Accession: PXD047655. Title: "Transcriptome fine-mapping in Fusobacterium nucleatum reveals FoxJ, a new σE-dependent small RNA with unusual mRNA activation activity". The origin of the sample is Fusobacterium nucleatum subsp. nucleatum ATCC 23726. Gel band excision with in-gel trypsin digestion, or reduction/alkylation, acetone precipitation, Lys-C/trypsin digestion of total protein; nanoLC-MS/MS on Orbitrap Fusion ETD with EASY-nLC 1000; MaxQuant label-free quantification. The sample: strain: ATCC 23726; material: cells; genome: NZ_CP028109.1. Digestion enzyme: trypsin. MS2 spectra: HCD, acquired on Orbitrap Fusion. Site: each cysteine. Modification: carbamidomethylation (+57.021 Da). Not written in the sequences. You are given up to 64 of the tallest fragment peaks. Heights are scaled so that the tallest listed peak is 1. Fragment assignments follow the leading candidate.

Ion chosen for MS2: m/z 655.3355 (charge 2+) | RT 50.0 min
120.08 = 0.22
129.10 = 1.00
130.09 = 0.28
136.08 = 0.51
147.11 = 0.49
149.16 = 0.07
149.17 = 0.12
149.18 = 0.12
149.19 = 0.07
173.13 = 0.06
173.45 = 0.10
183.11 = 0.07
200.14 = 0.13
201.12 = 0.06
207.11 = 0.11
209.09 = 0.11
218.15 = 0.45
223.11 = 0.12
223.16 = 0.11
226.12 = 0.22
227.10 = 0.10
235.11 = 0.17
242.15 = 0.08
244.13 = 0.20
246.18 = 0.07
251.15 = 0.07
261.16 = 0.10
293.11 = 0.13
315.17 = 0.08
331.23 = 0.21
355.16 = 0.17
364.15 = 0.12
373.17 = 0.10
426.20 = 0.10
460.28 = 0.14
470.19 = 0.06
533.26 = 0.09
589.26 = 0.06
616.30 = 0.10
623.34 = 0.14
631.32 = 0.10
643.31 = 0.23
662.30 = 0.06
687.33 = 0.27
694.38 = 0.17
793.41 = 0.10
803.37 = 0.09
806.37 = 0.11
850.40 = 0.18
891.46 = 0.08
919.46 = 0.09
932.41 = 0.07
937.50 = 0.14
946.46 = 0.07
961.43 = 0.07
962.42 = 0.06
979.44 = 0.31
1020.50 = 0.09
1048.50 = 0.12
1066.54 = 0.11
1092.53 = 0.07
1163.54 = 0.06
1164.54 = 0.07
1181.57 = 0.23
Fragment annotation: 147.11: y1+ +K, 218.15: y2+ +A, 331.23: y3+ +I, 460.28: y4+ +E, 623.34: y5+ +Y, 694.38: y6+ +A, 937.50: y9+ +GSV, 1066.54: y10+ +E, 1181.57: y11+ +D, 244.13: b2+ +KD, 373.17: b3+ +E, 616.30: b6+ +GSV, 687.33: b7+ +A, 850.40: b8+ +Y, 979.44: b9+ +E, 1092.53: b10+ +I, 129.10: y1-H2O+, 130.09: y1-NH3+, 200.14: y2-H2O+, 201.12: y2-NH3+, 1164.54: y11-NH3+, 226.12: b2-H2O+, 227.10: b2-NH3+, 355.16: b3-H2O+, 961.43: b9-H2O+, 962.42: b9-NH3+, 207.11: internal AY-CO, 235.11: internal AY, 293.11: internal YE, 315.17: internal GSVA, 364.15: internal AYE, 136.08: Imm-Y
Match: KDEGSVAYEIAK
Chance of being right: 99%
Alternatives: none found
Modified residues: none; Formula: C57H92N14O21; Monoisotopic mass: 1308.6561 Da; Mass error: +0.2 ppm; Cleavages seen: 9 of 11; Taxon: Fusobacterium nucleatum; Neutral mass: 1308.656 Da; Order not shown by the fragments: G4-V6